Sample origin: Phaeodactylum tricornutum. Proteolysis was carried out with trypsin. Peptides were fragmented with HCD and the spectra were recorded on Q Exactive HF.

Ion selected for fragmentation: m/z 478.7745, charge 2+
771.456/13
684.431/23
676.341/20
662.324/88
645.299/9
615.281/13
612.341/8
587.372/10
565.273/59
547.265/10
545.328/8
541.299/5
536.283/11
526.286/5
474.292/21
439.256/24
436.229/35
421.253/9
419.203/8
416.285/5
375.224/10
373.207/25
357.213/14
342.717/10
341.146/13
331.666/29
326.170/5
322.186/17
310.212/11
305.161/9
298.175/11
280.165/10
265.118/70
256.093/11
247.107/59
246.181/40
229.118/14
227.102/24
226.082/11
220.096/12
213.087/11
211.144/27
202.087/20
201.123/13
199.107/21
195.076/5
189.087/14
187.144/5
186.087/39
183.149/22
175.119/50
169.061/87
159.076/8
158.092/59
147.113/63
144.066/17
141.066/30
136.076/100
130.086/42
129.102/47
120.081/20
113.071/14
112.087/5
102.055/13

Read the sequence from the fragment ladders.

Precursor m/z 478.7745 at 2+ works out to 955.534 Da neutral mass.

We read the y series from the C-terminus, starting from water plus a proton (19.018):
y1 147.113: +128.095 = K
y2 246.181: +99.068 = V
y3 375.224: +129.043 = E
y4 474.292: +99.068 = V
y5 587.372: +113.080 = L/I
y6 684.431: +97.059 = P
y7 771.456: +87.025 = S
Interval from the last y ion to the full peptide (MH+): 185.09 = a gap, perhaps A + N, or G + Q

Partial sequence: [gap 185.09]SPLVEVK. Any L could be I.

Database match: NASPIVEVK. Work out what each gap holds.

185.09: NA, 185.080 by calculation
Its calculated mass is 955.534 Da, and the precursor gives 955.534.

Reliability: secure, 99%
Fragment matches:
169.061,b(2)-NH3+
147.113,y(1)+
158.092,a(2)+
129.102,y(1)-H2O+
130.086,y(1)-NH3+
246.181,y(2)+
186.087,b(2)+
439.256,int(PIVE)
684.431,y(6)+
474.292,y(4)+
357.213,y(3)-H2O+
102.055,E immonium
771.456,y(7)+
298.175,int(SPI)
256.093,b(3)-NH3+
310.212,int(PIV)
280.165,int(SPI-H2O)
375.224,y(3)+
342.717,y(6)++
587.372,y(5)+